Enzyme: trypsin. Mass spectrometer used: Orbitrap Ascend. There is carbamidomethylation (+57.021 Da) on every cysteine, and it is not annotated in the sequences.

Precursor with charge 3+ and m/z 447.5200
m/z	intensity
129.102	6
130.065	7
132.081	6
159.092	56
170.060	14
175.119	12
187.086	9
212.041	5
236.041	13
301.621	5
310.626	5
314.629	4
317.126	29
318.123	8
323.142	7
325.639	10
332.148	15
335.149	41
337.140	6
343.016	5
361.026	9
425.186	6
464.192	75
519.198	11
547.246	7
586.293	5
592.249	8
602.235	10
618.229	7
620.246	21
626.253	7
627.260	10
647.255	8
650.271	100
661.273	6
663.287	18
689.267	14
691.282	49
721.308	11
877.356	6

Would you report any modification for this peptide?
No reportable modification.

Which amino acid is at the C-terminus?
The residue is arginine (R).

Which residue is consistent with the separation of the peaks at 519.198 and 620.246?
The gap equals 101.048 and corresponds to threonine (T), which has a residue mass of 101.048.

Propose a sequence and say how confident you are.
SCRDTAWECR, probability 0.99

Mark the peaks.
650.271 -> y4, 464.192 -> y3, 159.092 -> immonium W, 691.282 -> b6, 335.149 -> y2, 317.126 -> y4-NH3++, 620.246 -> b5, 663.287 -> a6, 175.119 -> y1, 721.308 -> y5, 519.198 -> b4, 325.639 -> y4++, 602.235 -> b5-H2O, 627.260 -> y9++, 318.123 -> y2-NH3, 592.249 -> a5, 547.246 -> y8++, 337.140 -> b6-H2O++, 877.356 -> b7, 301.621 -> b5-H2O++, 310.626 -> b5++

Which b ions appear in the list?
b4, b5, b6 and b7.

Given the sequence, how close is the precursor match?
The theoretical m/z is 447.5205, which gives an error of -1.2 ppm.

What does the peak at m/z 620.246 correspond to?
mz=620.246; ion=b5; description=the first 5 residues (SCRDT), charge 1+